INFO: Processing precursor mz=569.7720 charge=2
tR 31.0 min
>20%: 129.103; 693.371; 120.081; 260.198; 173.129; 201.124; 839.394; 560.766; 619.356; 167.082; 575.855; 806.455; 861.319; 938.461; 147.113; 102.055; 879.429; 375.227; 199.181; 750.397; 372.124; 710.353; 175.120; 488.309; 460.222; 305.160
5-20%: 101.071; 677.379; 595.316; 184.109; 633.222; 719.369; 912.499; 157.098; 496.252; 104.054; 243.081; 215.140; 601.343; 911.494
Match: QMEMMIDLK, probability 99%
Chemical formula: C47H83N11O15S3
Theoretical neutral mass: 1137.5232 Da
Matched intensity: 44%
Bond coverage: 7 of 8
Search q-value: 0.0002
Protein: Phenylacetate-coenzyme A ligase (SAMN02745219_00225, A0A1M6APC6)
Residues: 169-177
Peak annotations: 129.10 -> y(1)-H2O+, 260.20 -> y(2)+, 560.77 -> precursor-H2O++, 619.36 -> y(5)+, 861.32 -> b(7)-H2O+, 147.11 -> y(1)+, 102.06 -> imm. E, 879.43 -> y(7)+, 375.23 -> y(3)+, 750.40 -> y(6)+, 372.12 -> b(3)-NH3+, 488.31 -> y(4)+, 101.07 -> a(1)+, 633.22 -> b(5)-H2O+, 104.05 -> imm. M, 243.08 -> b(2)-NH3+, 601.34 -> y(5)-H2O+

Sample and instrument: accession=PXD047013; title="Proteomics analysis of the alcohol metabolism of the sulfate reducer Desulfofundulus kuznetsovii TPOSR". organism=Desulfofundulus sp. TPOSR. Digestion was done with trypsin. These are HCD spectra acquired on Orbitrap Exploris 480.